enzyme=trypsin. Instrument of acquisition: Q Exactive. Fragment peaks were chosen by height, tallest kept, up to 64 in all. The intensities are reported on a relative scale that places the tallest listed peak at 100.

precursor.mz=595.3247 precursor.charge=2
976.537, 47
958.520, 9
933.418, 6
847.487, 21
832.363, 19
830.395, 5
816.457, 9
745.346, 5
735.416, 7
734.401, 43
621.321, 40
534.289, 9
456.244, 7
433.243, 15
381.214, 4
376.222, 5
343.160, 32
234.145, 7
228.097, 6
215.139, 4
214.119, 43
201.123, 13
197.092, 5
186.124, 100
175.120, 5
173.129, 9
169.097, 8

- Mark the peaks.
  186.124 (a2), 197.092 (b2-NH3), 201.123 (y2-NH3), 214.119 (b2), 343.160 (b3), 376.222 (y4), 433.243 (y5), 456.244 (b4), 534.289 (y6), 621.321 (y7), 734.401 (y8), 847.487 (y9), 958.520 (y10-H2O), 976.537 (y10)

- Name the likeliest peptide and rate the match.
  NVELLSTGGTAK - very strong, 99%

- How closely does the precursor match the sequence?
  The error is -0.1 ppm, given a calculated m/z of 595.3248.